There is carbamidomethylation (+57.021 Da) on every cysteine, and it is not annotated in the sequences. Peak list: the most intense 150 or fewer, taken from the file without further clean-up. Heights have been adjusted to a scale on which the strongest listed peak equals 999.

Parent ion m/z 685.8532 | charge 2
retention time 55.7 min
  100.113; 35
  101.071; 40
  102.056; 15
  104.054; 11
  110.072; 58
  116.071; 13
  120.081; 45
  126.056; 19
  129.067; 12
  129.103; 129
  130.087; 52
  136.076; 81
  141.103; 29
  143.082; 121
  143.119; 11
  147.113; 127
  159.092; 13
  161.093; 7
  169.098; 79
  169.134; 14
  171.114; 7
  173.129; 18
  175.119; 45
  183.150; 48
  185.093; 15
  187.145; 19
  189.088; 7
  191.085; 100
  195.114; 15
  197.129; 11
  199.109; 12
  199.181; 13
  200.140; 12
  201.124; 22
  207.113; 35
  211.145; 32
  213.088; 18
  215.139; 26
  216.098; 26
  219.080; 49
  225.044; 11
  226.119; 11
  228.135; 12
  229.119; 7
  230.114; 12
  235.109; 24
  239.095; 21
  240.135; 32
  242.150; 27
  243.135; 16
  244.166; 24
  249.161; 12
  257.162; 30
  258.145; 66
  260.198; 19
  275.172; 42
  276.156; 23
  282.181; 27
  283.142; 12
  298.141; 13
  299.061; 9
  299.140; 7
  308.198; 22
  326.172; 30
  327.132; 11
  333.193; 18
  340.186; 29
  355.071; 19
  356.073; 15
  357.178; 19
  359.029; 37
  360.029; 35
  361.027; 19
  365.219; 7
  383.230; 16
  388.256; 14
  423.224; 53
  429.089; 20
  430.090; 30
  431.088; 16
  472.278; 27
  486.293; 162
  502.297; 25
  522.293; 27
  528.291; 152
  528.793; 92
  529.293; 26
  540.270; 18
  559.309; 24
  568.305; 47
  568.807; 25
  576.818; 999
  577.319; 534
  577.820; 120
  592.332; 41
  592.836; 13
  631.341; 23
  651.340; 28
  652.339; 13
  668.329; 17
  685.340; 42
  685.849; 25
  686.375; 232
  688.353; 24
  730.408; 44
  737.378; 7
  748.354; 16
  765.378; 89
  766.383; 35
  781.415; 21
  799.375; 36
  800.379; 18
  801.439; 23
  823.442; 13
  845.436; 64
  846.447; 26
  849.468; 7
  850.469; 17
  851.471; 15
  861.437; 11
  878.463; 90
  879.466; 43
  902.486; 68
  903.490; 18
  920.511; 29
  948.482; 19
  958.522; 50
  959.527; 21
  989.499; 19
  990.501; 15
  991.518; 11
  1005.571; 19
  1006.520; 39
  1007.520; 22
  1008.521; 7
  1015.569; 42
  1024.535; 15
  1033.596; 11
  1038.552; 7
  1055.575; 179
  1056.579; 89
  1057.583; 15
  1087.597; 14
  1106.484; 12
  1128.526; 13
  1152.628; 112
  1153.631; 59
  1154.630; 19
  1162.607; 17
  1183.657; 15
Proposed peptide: SMPPLDVENIQK
Est. probability: 99%
Modified residues: none
Theoretical neutral mass: 1369.6912 Da
Mass error: +0.5 ppm
Intensity explained: 58%
Bond coverage: 10 of 11
From protein: Lamina-associated polypeptide 2, isoform alpha (TMPO, P42166)
Taxon: Homo sapiens
Precursor neutral mass: 1369.692 Da
Assigned peaks:
| m/z | ion |
|---|---|
| 147.113 | y1 |
| 275.172 | y2 |
| 388.256 | y3 |
| 502.297 | y4 |
| 631.341 | y5 |
| 730.408 | y6 |
| 845.436 | y7 |
| 423.224 | y7(2+) |
| 958.522 | y8 |
| 1055.575 | y9 |
| 528.291 | y9(2+) |
| 1152.628 | y10 |
| 576.818 | y10(2+) |
| 219.080 | b2 |
| 129.103 | y1-18 |
| 130.087 | y1-17 |
| 257.162 | y2-18 |
| 258.145 | y2-17 |
| 1038.552 | y9-17 |
| 568.305 | y10-17(2+) |
| 191.085 | a2 |
| 685.849 | parent(2+) |
| 183.150 | internal-PL-28 |
| 195.114 | internal-PP |
| 200.140 | internal-NI-28 |
| 201.124 | internal-LD-28 |
| 211.145 | internal-PL |
| 228.135 | internal-NI |
| 229.119 | internal-LD |
| 242.150 | internal-IQ |
| 308.198 | internal-PPL |
| 326.172 | internal-PLD |
| 357.178 | internal-ENI |
| 522.293 | internal-PPLDV |
| 651.340 | internal-PPLDVE |
| 668.329 | internal-PLDVEN |
| 101.071 | Imm-Q |
| 102.056 | Imm-E |
| 104.054 | Imm-M |
| 528.793 | y9(2+)+i |
| 529.293 | y9(2+)+2i |
| 568.807 | y10-17(2+)+i |
| 577.319 | y10(2+)+i |
| 577.820 | y10(2+)+2i |
| 652.339 | internal-PPLDVE+i |
| 846.447 | y7+i |
| 959.527 | y8+i |
| 1056.579 | y9+i |
| 1057.583 | y9+2i |
| 1153.631 | y10+i |
| 1154.630 | y10+2i |

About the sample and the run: The specimen is from Homo sapiens. Sample conditions: material: bladder tissue; method: LC-MS/MS, Q Exactive HF. Note that fragmentation was by HCD.